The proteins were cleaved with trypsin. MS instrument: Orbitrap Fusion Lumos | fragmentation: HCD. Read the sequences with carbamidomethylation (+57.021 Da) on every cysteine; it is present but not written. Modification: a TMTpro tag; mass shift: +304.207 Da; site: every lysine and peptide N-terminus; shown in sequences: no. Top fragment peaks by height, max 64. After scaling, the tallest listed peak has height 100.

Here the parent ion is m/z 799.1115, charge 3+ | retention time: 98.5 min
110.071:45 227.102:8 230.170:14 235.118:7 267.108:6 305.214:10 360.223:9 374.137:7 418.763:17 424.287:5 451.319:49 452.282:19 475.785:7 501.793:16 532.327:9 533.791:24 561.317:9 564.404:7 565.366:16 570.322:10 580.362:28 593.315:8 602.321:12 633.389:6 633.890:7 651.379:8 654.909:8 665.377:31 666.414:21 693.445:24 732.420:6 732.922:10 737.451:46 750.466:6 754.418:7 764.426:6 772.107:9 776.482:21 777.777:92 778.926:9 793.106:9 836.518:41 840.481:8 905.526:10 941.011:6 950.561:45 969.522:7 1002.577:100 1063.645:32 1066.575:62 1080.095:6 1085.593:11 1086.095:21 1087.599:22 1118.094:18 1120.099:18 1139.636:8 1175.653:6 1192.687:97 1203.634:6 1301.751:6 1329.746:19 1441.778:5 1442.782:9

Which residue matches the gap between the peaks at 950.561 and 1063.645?
That is a gap of 113.084, so it matches leucine or isoleucine (L/I) (residue mass 113.084).

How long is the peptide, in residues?
15 residues long.

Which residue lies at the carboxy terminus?
Lysine (K).

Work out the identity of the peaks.
ion	m/z
y1	451.319
y2	580.362
y3	693.445
y4	840.481
y5	969.522
y6	1066.575
y6++	533.791
y7	1203.634
y7++	602.321
b1	452.282
b2	565.366
b3	666.414
b4	737.451
b5	836.518
b6	950.561
b7	1063.645
b8	1192.687
b9	1329.746
b9++	665.377
y4-CH4SO	776.482
y5-CH4SO	905.526
y6-CH4SO	1002.577
y6-CH4SO++	501.793
y7-CH4SO	1139.636
y7-CH4SO++	570.322
y7-H2O++	593.315
b8-NH3	1175.653
a1	424.287
a9	1301.751
precursor-CH4SO+++	777.777
precursor-H2O+++	793.106
internal PE	227.102
internal HP	235.118
internal EH	267.108
internal PEM(+15.99)	374.137
Imm-H	110.071
whole tag	305.214

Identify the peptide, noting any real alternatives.
FLTAVNLEHPEM(+15.99)LEK
Posterior probability: 0.99